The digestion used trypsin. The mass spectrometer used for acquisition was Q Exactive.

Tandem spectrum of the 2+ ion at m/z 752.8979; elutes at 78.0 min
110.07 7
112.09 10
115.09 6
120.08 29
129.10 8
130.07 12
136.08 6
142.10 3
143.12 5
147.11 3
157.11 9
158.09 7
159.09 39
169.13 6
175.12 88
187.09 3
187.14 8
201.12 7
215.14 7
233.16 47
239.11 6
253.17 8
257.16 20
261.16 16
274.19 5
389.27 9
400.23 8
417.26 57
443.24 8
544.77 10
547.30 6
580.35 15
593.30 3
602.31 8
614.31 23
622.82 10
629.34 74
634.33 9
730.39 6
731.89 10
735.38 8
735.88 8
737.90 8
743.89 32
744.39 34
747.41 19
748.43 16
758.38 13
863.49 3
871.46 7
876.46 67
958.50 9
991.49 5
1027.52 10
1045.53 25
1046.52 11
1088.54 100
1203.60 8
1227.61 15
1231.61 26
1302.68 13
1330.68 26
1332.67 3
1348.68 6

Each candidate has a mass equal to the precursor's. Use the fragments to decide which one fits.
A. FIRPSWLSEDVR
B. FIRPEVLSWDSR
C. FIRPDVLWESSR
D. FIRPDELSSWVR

D, peptide FIRPDELSSWVR. b and y ions with a match: 10 for A, 8 for B, 10 for C and 19 for D.

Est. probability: 0.99
Fragment annotation:
| m/z | ion |
|---|---|
| 112.09 | imm R-NH3 |
| 120.08 | imm F |
| 157.11 | y1-H2O |
| 158.09 | y1-NH3 |
| 159.09 | imm W |
| 175.12 | y1 |
| 201.12 | internal-LS |
| 233.16 | a2 |
| 257.16 | y2-NH3 |
| 261.16 | b2 |
| 274.19 | y2 |
| 389.27 | a3 |
| 400.23 | b3-NH3 |
| 417.26 | b3 |
| 443.24 | y3-NH3 |
| 544.77 | y9²⁺ |
| 547.30 | y4 |
| 614.31 | y10-NH3²⁺ |
| 622.82 | y10²⁺ |
| 629.34 | b5 |
| 634.33 | y5 |
| 730.39 | y6-NH3 |
| 743.89 | precursor-H2O²⁺ |
| 744.39 | precursor-NH3²⁺ |
| 747.41 | y6 |
| 758.38 | b6 |
| 871.46 | b7 |
| 876.46 | y7 |
| 958.50 | b8 |
| 991.49 | y8 |
| 1027.52 | b9-H2O |
| 1045.53 | b9 |
| 1088.54 | y9 |
| 1227.61 | y10-NH3 |
| 1231.61 | b10 |
| 1302.68 | a11 |
| 1330.68 | b11 |